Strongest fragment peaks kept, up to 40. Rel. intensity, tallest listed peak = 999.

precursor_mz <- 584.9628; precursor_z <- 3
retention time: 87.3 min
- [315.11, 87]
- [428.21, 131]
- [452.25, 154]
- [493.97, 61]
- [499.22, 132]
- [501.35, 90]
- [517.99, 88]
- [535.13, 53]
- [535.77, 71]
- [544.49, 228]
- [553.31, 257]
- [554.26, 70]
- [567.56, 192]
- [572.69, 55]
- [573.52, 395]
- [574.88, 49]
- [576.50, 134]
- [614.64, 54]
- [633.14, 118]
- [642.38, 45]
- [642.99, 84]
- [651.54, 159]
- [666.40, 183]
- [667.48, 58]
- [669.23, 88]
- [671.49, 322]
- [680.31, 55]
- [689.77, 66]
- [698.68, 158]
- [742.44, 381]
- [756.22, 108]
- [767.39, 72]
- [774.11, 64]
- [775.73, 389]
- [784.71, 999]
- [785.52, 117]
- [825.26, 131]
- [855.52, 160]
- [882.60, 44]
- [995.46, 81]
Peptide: NAGDMLDRLTLTYNR (0.99)
PTMs: none
Calculated mass: 1751.8625 Da
Share of listed intensity explained: 51%
Cleavages seen: 9 of 14
Taxon: Pisum sativum
Identified fragments:
* 452.25 = y3
* 553.31 = y4
* 666.40 = y5
* 767.39 = y6
* 576.50 = y9^2
* 633.14 = y10^2
* 698.68 = y11^2
* 756.22 = y12^2
* 784.71 = y13^2
* 493.97 = b9^2
* 544.49 = b10^2
* 651.54 = b12^2
* 567.56 = y9-H2O^2
* 428.21 = b8-H2O^2
* 642.38 = b12-H2O^2
* 554.26 = y4 M+1
* 667.48 = y5 M+1

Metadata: Species: Lathyrus oleraceus. The study compares root proteome responses of a highly symbiotically responsive pea genotype (k-8274) and a low-responsive genotype (k-3358) grown in non-sterile soil. Plants were left uninoculated, given mineral nitrogen, inoculated with rhizobia, or co-inoculated with rhizobia and arbuscular mycorrhizal fungi, and roots were harvested after four weeks. This deposit holds only a subset of runs (control and rhizobia plus AMF). Conditions of this sample: strain: k-3358 (low responsive); material: root; treatment: non-inoculated control; time: 4 weeks growth; medium: non-sterile soil. For digestion, trypsin was used. Which instrument and fragmentation? LTQ Orbitrap and CID. Fragment tolerance: 0.5 m/z.